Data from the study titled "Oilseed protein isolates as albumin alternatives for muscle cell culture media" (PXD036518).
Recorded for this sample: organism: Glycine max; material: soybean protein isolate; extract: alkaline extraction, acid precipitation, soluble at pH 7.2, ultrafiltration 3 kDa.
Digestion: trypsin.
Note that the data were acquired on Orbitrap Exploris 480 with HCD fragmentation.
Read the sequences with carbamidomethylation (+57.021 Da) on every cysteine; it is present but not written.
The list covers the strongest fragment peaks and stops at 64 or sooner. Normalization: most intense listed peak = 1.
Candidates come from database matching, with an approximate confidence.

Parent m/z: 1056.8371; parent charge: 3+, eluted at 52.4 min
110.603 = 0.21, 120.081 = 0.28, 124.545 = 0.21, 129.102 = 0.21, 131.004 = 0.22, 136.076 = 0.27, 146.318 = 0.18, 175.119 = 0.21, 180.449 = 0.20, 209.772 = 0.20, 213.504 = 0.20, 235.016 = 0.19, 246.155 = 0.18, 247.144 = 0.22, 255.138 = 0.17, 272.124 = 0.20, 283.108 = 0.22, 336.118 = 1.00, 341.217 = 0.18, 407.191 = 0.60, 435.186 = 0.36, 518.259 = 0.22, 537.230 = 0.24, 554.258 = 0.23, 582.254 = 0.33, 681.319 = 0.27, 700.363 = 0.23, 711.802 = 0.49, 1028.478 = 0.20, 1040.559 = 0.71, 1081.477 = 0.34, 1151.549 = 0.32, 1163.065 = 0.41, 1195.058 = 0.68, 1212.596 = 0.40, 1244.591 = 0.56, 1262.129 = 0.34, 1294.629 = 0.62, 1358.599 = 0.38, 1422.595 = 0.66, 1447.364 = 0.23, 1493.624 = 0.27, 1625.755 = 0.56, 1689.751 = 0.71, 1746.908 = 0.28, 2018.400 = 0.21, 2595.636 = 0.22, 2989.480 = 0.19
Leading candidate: YGDVFVVSGDLAQKPVAPEDAAMM(+15.99)QSAEAR, probability 50%; else YGDVFVVSGDLAQKPVAPEDAAM(+15.99)MQSAEAR, probability 40%
The site of the modification is ambiguous.
Measured neutral mass: 3167.489 Da
Peak labels for the first candidate:
110.603 = 0.21 <none>, 120.081 = 0.28 <imm(F)>, 124.545 = 0.21 <none>, 129.102 = 0.21 <none>, 131.004 = 0.22 <none>, 136.076 = 0.27 <imm(Y)>, 146.318 = 0.18 <none>, 175.119 = 0.21 <y1+>, 180.449 = 0.20 <none>, 209.772 = 0.20 <none>, 213.504 = 0.20 <none>, 235.016 = 0.19 <none>, 246.155 = 0.18 <y2+>, 247.144 = 0.22 <internal VF>, 255.138 = 0.17 <none>, 272.124 = 0.20 <internal GDV>, 283.108 = 0.22 <none>, 336.118 = 1.00 <b3+>, 341.217 = 0.18 <none>, 407.191 = 0.60 <a4+>, 435.186 = 0.36 <b4+>, 518.259 = 0.22 <none>, 537.230 = 0.24 <none>, 554.258 = 0.23 <a5+>, 582.254 = 0.33 <b5+>, 681.319 = 0.27 <b6+>, 700.363 = 0.23 <none>, 711.802 = 0.49 <y13++>, 1028.478 = 0.20 <none>, 1040.559 = 0.71 <none>, 1081.477 = 0.34 <y10+>, 1151.549 = 0.32 <y22++>, 1163.065 = 0.41 <y23-CH4SO++>, 1195.058 = 0.68 <y23++>, 1212.596 = 0.40 <y24-CH4SO++>, 1244.591 = 0.56 <y24++>, 1262.129 = 0.34 <none>, 1294.629 = 0.62 <none>, 1358.599 = 0.38 <y13-CH4SO+>, 1422.595 = 0.66 <y13+>, 1447.364 = 0.23 <none>, 1493.624 = 0.27 <y14+>, 1625.755 = 0.56 <y16-CH4SO+>, 1689.751 = 0.71 <y16+>, 1746.908 = 0.28 <b17+>, 2018.400 = 0.21 <none>, 2595.636 = 0.22 <none>, 2989.480 = 0.19 <none>